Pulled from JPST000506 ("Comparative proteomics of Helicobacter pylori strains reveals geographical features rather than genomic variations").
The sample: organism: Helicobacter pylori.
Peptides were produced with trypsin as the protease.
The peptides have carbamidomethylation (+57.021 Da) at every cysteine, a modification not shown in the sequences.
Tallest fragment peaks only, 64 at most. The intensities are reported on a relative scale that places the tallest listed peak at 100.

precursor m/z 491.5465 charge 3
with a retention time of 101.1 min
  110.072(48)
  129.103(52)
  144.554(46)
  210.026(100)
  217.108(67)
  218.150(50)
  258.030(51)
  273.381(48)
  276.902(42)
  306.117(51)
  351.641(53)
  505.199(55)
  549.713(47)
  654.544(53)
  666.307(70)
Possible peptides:
  M[Oxidation]EDLNTSTM[Oxidation]EAAK (very likely)
Mods: oxidation on M1 and oxidation on M9 | Backbone bonds with an ion: 3 of 12 | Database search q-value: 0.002 | Protein: Large ribosomal subunit protein uL11 (rplK, P66052) | Protein positions: 113-125 | Organism: Helicobacter pylori
Fragment annotation:
129.10	y1-18
218.15	y2
505.20	b4
666.31	y6